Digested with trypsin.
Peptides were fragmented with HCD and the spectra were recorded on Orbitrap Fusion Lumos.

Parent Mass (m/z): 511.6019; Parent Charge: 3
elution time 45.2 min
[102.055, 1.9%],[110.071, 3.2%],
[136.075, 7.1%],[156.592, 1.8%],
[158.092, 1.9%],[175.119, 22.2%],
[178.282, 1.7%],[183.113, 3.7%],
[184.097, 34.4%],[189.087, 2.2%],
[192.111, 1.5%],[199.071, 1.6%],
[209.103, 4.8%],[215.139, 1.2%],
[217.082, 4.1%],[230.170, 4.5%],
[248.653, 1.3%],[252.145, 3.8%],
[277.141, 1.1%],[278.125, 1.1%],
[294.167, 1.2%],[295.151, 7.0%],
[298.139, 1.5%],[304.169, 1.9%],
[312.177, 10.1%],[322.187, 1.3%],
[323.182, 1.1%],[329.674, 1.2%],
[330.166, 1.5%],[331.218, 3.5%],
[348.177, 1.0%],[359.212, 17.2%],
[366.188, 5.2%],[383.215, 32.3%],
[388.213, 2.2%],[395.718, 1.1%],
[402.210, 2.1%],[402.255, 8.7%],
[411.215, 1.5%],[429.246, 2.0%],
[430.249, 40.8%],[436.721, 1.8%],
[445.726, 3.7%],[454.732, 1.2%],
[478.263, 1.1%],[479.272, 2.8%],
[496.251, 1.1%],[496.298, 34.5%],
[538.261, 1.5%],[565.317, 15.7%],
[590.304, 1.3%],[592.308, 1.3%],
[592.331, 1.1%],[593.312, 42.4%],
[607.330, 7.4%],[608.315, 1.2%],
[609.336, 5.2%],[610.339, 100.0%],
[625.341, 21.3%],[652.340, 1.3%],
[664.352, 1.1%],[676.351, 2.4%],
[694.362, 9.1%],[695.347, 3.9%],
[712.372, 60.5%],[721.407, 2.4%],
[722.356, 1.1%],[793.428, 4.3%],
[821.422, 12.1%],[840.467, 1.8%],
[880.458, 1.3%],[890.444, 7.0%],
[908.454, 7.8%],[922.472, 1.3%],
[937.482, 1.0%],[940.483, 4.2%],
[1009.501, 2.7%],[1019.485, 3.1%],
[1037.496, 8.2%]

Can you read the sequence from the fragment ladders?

Precursor at m/z 511.6019 and 3+, hence neutral mass 1531.784 Da.

For the y series, read from the C-terminus and start from water plus a proton (19.018):
y1 175.119: +156.101 = R
y2 312.177: +137.058 = H
y3 383.215: +71.038 = A
y4 496.298: +113.083 = L/I
y5 625.341: +129.043 = E
y6 712.372: +87.031 = S
y? 940.483: +228.111 = possibly D + L/I, or E + V, or M + P (order not shown)
MH+ - last y ion: 592.31 = a gap that this step does not resolve

From the N-terminus, the b series, with one proton (1.007) as its origin:
b1 359.212: +358.205 = E with the terminal +229.16
b2 430.249: +71.037 = A
b3 593.312: +163.063 = Y
b? 821.422: +228.110 = possibly D + L/I, or E + V, or M + P (order not shown)
b? 908.454: +87.032 = S
b? 1037.496: +129.042 = E

That gives [+229.1629]-EAY{228.110}SELAHR; these steps do not settle the rest. L = Leu or Ile.

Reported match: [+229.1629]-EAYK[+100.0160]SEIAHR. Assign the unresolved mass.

K[+100.0160] weighs 228.111, for the gap of 228.110.
The peptide's calculated mass is 1531.783 Da.

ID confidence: highly likely
Matched peaks: immonium E (102.055); immonium H (110.071); immonium Y (136.075); y2++ (156.592); y1-NH3 (158.092); y1 (175.119); int(SE-CO) (189.087); y3++ (192.111); int(SE-H2O) (199.071); int(AH) (209.103); int(SE) (217.082); intact tag (230.170); y4++ (248.653); y2-H2O (294.167); y2-NH3 (295.151); y5-H2O++ (304.169); y2 (312.177); int(IAH) (322.187); int(SEI) (330.166); a1 (331.218); y6-NH3++ (348.177); b1 (359.212); y3-NH3 (366.188); y3 (383.215); b4-H2O++ (402.210); a2 (402.255); b4++ (411.215); b2 (430.249); b5-H2O++ (445.726); b5++ (454.732); y4-NH3 (479.272); y4 (496.298); a3 (565.317); b3 (593.312); y5-H2O (607.330); y5-NH3 (608.315); y5 (625.341); y6-H2O (694.362); y6-NH3 (695.347); y6 (712.372); a4 (793.428); b4 (821.422); a5 (880.458); b5-H2O (890.444); b5 (908.454); y7-H2O (922.472); y7 (940.483); a6 (1009.501); b6-H2O (1019.485); b6 (1037.496)